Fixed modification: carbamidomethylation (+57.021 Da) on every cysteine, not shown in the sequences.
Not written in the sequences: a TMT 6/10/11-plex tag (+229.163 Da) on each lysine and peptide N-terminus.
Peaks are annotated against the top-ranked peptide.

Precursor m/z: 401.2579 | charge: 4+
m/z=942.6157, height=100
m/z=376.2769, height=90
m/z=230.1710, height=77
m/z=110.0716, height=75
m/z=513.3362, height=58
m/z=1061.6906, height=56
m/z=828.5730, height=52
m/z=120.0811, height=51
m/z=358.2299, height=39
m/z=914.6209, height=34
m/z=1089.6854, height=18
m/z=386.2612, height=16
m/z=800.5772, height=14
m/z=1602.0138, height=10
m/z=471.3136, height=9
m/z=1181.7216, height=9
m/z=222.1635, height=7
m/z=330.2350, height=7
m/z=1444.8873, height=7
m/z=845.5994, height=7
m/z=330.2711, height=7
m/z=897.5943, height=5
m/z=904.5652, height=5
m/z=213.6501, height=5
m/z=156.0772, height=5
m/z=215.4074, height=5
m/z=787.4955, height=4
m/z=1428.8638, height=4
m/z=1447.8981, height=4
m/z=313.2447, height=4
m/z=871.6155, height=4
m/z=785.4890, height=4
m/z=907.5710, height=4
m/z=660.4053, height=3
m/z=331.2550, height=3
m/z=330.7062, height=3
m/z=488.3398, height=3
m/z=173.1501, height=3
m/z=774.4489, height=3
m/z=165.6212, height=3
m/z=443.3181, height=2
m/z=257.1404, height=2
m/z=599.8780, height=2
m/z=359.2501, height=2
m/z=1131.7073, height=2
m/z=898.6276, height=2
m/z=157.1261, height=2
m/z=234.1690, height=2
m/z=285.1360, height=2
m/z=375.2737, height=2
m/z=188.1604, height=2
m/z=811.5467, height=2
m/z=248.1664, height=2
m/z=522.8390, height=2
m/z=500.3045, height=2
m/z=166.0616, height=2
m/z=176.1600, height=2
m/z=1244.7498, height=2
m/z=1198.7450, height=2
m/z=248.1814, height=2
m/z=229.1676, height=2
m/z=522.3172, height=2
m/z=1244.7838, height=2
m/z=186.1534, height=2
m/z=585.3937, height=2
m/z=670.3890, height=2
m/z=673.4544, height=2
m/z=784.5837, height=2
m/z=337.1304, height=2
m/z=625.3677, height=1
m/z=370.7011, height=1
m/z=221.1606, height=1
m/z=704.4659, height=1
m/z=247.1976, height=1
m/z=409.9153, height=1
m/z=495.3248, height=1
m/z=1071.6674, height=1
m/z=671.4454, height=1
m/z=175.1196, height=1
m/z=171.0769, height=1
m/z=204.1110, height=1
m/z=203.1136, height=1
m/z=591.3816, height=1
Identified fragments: b4 (942.6157) | y1 (376.2769) | intact tag (230.1710) | imm. H (110.0716) | y2 (513.3362) | a5 (1061.6906) | b3 (828.5730) | imm. F (120.0811) | b1 (358.2299) | a4 (914.6209) | b5 (1089.6854) | a3 (800.5772) | prec (1602.0138) | b2 (471.3136) | a1 (330.2350) | y3 (660.4053) | y3^2+ (330.7062) | y4 (774.4489) | a2 (443.3181) | int. FH-CO (257.1404) | y1-NH3 (359.2501) | y5 (1131.7073) | int. FH (285.1360) | b3-NH3 (811.5467) | y6 (1244.7838) | int. IKN (585.3937) | y2-H2O (495.3248) | b5-H2O (1071.6674)
Possible sequences:
* QIKNFHK (confidence 0.99)
Modified residues: only the fixed ones | Explained intensity: 81% | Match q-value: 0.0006 | Source protein: DNA repair protein RAD50 (RAD50, Q92878) | Location: 392-398 | Protein's organism: Homo sapiens | Residues the ladder does not order: none

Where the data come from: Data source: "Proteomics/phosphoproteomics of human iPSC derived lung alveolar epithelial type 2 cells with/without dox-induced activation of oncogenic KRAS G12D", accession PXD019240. This one is from Homo sapiens. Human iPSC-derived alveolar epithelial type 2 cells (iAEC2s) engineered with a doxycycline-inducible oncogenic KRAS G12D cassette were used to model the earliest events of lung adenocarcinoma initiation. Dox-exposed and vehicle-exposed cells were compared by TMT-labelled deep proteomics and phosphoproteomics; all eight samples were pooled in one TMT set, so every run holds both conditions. Sample details: strain: iPSC line with NKX2-1 GFP and SFTPC tdTomato reporters; material: iPSC-derived alveolar epithelial type 2 cells; genotype: doxycycline-inducible KRAS G12D in AAVS1; extract: whole proteome; tmt mix: doxycycline vs vehicle. enzyme=trypsin. Mass spectrometer used: Q Exactive HF-X. Note that fragments of known charge are reported as if singly charged.